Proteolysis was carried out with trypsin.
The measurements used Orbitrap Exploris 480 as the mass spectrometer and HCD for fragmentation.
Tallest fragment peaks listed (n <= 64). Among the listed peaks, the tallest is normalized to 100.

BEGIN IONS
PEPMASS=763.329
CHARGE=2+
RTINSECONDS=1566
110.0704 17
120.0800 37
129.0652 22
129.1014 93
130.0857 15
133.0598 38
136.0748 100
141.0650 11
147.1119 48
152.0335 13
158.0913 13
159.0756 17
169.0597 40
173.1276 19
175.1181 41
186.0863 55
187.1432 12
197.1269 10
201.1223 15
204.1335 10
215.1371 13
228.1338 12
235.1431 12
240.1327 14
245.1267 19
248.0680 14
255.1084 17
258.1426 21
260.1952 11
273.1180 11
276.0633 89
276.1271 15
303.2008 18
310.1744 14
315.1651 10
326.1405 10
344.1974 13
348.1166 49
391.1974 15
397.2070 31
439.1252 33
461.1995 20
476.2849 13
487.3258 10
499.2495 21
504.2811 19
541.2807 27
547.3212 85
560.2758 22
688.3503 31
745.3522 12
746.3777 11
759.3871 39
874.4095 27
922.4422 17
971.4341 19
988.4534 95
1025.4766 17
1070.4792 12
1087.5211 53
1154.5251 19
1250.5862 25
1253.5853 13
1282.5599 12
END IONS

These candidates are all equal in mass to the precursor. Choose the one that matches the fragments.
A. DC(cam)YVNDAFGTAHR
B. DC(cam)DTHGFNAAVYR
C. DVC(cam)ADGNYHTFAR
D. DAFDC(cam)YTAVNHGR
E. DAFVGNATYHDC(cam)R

The answer is A, DC(cam)YVNDAFGTAHR.

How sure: 99%
Annotation: 136.0748: imm(Y); 988.4534: y9; 276.0633: b2; 1087.5211: y10; 175.1181: y1; 759.3871: y7; 120.0800: imm(F); 439.1252: b3; 688.3503: y6; 874.4095: y8; 541.2807: y5; 1250.5862: y11; 971.4341: y9-17; 110.0704: imm(H); 248.0680: a2; 158.0913: y1-17